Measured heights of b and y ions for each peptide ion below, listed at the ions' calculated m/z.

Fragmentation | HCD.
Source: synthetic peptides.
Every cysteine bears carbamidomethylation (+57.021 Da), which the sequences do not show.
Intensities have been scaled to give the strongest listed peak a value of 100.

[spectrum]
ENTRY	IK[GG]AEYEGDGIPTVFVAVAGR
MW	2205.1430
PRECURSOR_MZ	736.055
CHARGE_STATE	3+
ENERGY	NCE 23
No.	Peak m/z	RelativeIntensity	annotation
1	232.140	2	y2
2	303.178	3	y3
3	356.229	2	b2
4	402.246	4	y4
5	473.283	7	y5
6	508.798	100	y10++
7	510.735	3	b8++
8	539.246	19	b9++
9	556.309	1	b4
10	572.352	6	y6
11	595.788	10	b10++
12	719.420	14	y7
13	744.372	1	b13++
14	817.907	1	b14++
15	818.488	5	y8
16	848.415	3	b6
17	867.441	1	b15++
18	919.536	3	y9
19	1016.589	80	y10
20	1020.463	3	b8
21	1077.485	35	b9
22	1190.569	39	b10

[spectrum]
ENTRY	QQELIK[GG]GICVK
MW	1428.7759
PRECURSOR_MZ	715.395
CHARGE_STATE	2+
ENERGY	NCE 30
No.	Peak m/z	RelativeIntensity	annotation
1	147.113	18	y1
2	246.181	14	y2
3	257.124	18	b2
4	386.167	9	b3
5	406.212	42	y3
6	466.273	12	y7++
7	499.251	8	b4
8	519.296	7	y4
9	522.815	10	y8++
10	576.317	90	y5
11	587.337	3	y9++
12	818.455	100	y6
13	854.473	4	b6
14	931.539	51	y7
15	1044.623	26	y8
16	1173.666	30	y9

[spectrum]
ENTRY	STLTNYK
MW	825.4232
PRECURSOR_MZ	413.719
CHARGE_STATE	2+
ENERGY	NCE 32
No.	Peak m/z	RelativeIntensity	annotation
1	147.113	42	y1
2	189.087	44	b2
3	310.176	51	y2
4	319.679	1	y5++
5	424.219	40	y3
6	525.267	99	y4
7	638.351	100	y5
8	739.398	10	y6

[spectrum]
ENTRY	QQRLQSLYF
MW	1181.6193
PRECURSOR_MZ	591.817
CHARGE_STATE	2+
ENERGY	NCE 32
No.	Peak m/z	RelativeIntensity	annotation
1	166.086	37	y1
2	257.124	1	b2
3	327.688	7	b5++
4	329.150	53	y2
5	371.204	24	b6++
6	413.226	5	b3
7	427.746	6	b7++
8	509.277	8	b8++
9	526.310	6	b4
10	654.368	17	b5
11	741.400	44	b6
12	854.484	100	b7
13	926.509	5	y7
14	1017.548	25	b8
15	1054.568	2	y8

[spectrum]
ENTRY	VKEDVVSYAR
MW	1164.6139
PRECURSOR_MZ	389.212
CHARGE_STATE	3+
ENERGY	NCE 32
No.	Peak m/z	RelativeIntensity	annotation
1	175.119	18	y1
2	228.171	5	b2
3	236.624	4	b4++
4	246.156	17	y2
5	357.213	3	b3
6	409.219	20	y3
7	472.240	22	b4
8	496.251	100	y4
9	571.309	16	b5
10	595.320	10	y5